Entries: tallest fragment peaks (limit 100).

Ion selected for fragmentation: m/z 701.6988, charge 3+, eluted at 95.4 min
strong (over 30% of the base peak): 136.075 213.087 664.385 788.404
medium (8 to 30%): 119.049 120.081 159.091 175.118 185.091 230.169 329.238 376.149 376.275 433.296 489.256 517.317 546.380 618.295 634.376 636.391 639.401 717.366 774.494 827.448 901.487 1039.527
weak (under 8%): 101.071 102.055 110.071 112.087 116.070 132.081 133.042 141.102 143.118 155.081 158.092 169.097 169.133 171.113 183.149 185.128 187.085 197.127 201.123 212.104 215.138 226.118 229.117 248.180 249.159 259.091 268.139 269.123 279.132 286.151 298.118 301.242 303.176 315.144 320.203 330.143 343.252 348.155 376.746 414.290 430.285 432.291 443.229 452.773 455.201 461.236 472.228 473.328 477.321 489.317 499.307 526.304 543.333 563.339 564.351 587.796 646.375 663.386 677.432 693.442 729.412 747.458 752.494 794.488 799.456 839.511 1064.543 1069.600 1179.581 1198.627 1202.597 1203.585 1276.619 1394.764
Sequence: (+229.16)-VTSFYPDYIAVEWQR
Estimated probability: 99%
Calculated mass: 2102.0676 Da; Precursor error: +3.3 ppm; Share of listed intensity explained: 69%; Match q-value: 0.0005; Specificity: one end was not made by the enzyme; Residues whose order the peaks leave open: none
Fragment matches:
| m/z | ion |
|---|---|
| 101.071 | imm Q |
| 102.055 | imm E |
| 112.087 | imm R-NH3 |
| 120.081 | imm F |
| 136.075 | imm Y |
| 143.118 | internal AV-CO |
| 158.092 | y1-NH3+ |
| 159.091 | imm W |
| 171.113 | internal AV |
| 175.118 | y1+ |
| 185.091 | internal PD-CO |
| 185.128 | internal IA |
| 201.123 | internal VE-CO |
| 213.087 | internal PD |
| 229.117 | internal VE |
| 230.169 | cleaved tag |
| 286.151 | y2-NH3+ |
| 301.242 | a1+ |
| 303.176 | y2+ |
| 315.144 | internal WQ |
| 329.238 | b1+ |
| 376.149 | internal YPD |
| 430.285 | b2+ |
| 472.228 | y3-NH3+ |
| 489.256 | y3+ |
| 489.317 | a3+ |
| 499.307 | b3-H2O+ |
| 517.317 | b3+ |
| 618.295 | y4+ |
| 636.391 | a4+ |
| 646.375 | b4-H2O+ |
| 664.385 | b4+ |
| 717.366 | y5+ |
| 788.404 | y6+ |
| 799.456 | a5+ |
| 827.448 | b5+ |
| 901.487 | y7+ |
| 1039.527 | b7+ |
| 1064.543 | y8+ |
| 1179.581 | y9+ |
| 1202.597 | b8+ |
| 1276.619 | y10+ |

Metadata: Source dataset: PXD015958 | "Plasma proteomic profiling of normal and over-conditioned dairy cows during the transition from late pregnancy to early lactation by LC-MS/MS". The biological material was derived from Bos taurus. Sample details: strain: Holstein; material: blood plasma. Peptides were produced with trypsin as the protease. Run on Q Exactive Plus.